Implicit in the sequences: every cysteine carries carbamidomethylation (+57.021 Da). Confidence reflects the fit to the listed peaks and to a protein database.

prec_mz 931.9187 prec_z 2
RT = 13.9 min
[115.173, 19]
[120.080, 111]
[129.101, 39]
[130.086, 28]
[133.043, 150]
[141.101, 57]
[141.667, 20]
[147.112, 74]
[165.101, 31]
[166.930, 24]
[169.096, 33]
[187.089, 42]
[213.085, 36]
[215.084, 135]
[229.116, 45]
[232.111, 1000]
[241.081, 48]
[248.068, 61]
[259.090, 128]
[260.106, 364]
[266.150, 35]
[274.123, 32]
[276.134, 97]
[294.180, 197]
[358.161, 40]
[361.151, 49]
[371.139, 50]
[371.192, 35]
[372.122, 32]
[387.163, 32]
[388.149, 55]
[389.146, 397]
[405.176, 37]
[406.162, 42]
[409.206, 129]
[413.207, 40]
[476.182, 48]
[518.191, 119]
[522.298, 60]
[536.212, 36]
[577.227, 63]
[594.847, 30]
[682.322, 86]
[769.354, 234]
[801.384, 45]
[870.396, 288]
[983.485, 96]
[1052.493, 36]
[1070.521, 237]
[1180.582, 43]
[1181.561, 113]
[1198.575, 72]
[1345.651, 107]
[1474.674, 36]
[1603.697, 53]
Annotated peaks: y1 +K = 147.112; y2 +F = 294.180; y3 +D = 409.206; y4 +L = 522.298; y5 +C = 682.322; y6 +S = 769.354; y7 +T = 870.396; y8 +L = 983.485; y9 +S = 1070.521; y10 +Q = 1198.575; y11 +F = 1345.651; y12 +E = 1474.674; b2 +CV = 260.106; b3 +E = 389.146; b4 +E = 518.191; y1-18 = 129.101; y1-17 = 130.086; y9-18 = 1052.493; y10-18 = 1180.582; y10-17 = 1181.561; b3-18 = 371.139; a1 = 133.043; a2 = 232.111; a3 = 361.151; internal-VE = 229.116; internal-EE-18 = 241.081; internal-SC = 248.068; internal-EE = 259.090; internal-CL = 274.123; internal-FQ = 276.134; internal-VEE = 358.161; internal-EFQ-18 = 387.163; internal-EEF-18 = 388.149; internal-EFQ = 405.176; internal-EEF = 406.162; internal-SCLD = 476.182; internal-CLDF = 536.212; Imm-F = 120.080
Candidate sequences:
1. CVEEFQSLTSCLDFK | 0.99
Formula: C80H123N19O28S2 | Calculated monoisotopic mass: 1861.8226 Da | Error: +0.1 ppm | Intensity explained: 87% | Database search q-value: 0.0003 | Precursor neutral mass: 1861.823 Da | Stretches of unproven order: C1-V2

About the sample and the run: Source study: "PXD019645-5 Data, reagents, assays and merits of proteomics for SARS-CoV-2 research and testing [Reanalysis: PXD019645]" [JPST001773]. The sample was digested using trypsin. Instrument | Orbitrap Fusion Lumos.